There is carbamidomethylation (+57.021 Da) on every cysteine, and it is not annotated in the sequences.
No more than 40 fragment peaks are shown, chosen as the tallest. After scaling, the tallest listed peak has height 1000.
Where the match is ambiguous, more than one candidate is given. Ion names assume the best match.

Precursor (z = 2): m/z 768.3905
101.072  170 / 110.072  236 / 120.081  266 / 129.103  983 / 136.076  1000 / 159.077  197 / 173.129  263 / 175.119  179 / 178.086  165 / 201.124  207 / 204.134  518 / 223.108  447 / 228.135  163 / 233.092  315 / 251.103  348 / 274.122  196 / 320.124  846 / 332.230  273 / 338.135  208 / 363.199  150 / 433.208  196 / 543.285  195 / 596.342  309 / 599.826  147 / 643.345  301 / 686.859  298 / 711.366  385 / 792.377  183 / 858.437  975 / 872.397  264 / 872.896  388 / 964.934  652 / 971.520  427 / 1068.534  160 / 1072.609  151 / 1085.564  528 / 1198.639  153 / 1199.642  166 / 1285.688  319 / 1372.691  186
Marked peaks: 204.134 -> y2 | 332.230 -> y3 | 596.342 -> y5 | 711.366 -> y6 | 858.437 -> y7 | 971.520 -> y8 | 1085.564 -> y9 | 543.285 -> y9++ | 1198.639 -> y10 | 599.826 -> y10++ | 1285.688 -> y11 | 643.345 -> y11++ | 686.859 -> y12++ | 251.103 -> b2 | 338.135 -> b3 | 129.103 -> y1-H2O | 1068.534 -> y9-NH3 | 233.092 -> b2-H2O | 320.124 -> b3-H2O | 433.208 -> b4-H2O | 223.108 -> a2 | 173.129 -> internal SL-CO | 201.124 -> internal SL | 228.135 -> internal LN | 120.081 -> imm F | 136.076 -> imm Y | 1199.642 -> y10 iso1
Plausible peptides:
  YSSLNLFDTYKGK	high, 99%
PTMs: none; Formula: C71H106N16O22; Monoisotopic mass: 1534.7668 Da; Precursor mass error: -0.2 ppm; Matched intensity: 77%; From protein: Protein PRRC2A (PRRC2A, P48634); Residues: 17-29; Taxon: Homo sapiens; Order taken from the database: T9-Y10, G12-K13

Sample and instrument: Species: Homo sapiens. Conditions of this sample: strain: K562; material: cytoplasmic fraction; extract: total protein; method: nanoLC-MS/MS Q Exactive Plus, data-dependent. The sample was digested using trypsin. The technique used to fragment the peptides was HCD.